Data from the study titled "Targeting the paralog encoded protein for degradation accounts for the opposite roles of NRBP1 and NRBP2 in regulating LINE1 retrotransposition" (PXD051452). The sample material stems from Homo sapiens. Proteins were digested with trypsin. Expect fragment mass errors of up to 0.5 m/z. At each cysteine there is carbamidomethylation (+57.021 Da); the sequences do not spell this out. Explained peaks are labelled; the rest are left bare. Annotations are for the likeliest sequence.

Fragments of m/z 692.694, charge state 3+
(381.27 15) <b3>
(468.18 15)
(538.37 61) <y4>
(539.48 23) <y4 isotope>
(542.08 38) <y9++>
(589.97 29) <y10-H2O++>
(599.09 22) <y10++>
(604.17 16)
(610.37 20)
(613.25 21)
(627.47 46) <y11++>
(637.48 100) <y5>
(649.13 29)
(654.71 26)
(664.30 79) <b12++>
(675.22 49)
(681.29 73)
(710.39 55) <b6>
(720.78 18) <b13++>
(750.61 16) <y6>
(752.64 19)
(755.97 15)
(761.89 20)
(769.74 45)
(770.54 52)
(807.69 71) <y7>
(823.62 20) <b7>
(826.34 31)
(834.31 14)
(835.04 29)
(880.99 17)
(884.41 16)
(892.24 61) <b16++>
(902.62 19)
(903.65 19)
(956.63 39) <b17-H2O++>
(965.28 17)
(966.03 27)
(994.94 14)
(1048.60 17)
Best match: (+26.02)-LKLEAELGNM(+15.99)QGLVEDFK - 0.85
Explained intensity: 53% | Protein match: Keratin, type II cytoskeletal 8 (KRT8, P05787) | Position in protein: 159-176 | Order not shown by the fragments: L1-L3, E4-E6, M10-Q11, E15-D16, F17-K18